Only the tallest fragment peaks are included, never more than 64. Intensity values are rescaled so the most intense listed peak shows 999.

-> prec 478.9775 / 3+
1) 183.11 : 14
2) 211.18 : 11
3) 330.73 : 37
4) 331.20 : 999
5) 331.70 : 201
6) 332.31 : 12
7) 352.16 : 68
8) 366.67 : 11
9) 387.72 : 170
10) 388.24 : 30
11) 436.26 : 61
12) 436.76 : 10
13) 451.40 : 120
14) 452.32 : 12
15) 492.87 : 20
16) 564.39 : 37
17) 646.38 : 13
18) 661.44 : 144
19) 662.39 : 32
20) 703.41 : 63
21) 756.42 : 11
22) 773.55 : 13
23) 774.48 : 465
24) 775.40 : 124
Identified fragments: 451.40 y1; 564.39 y2; 661.44 y3; 331.20 y3²⁺; 646.38 b3; 703.41 b4; 352.16 b4²⁺; 774.48 b5; 387.72 b5²⁺; 436.26 b6²⁺; 492.87 b7²⁺; 452.32 y1+i; 662.39 y3+i; 775.40 b5+i
Possible peptides: {"(tmtpro)-VELGAPIK(tmtpro)": "secure, 99%"}
Mods: a TMTpro tag on the N-terminus and a TMTpro tag on K8
Theoretical neutral mass: 1433.9103 Da
Mass error: +0.3 ppm
Intensity explained: 87%
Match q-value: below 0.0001
Protein match: Large ribosomal subunit protein bL9 (rplI, A0A291QBQ0)
Residues: 115-122
Observed mass: 1433.911 Da
Order not fixed by the main ion series: V1-L3

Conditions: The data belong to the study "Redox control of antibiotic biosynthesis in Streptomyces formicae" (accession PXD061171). The sample originates from Streptomyces formicae. Sample conditions: material: whole-cell biomass; medium: SFM agar; time: 5 days growth. The peptides result from digestion with trypsin. The measurements used Orbitrap Eclipse as the mass spectrometer and CID for fragmentation. Fragment m/z values are accurate only to about 0.5.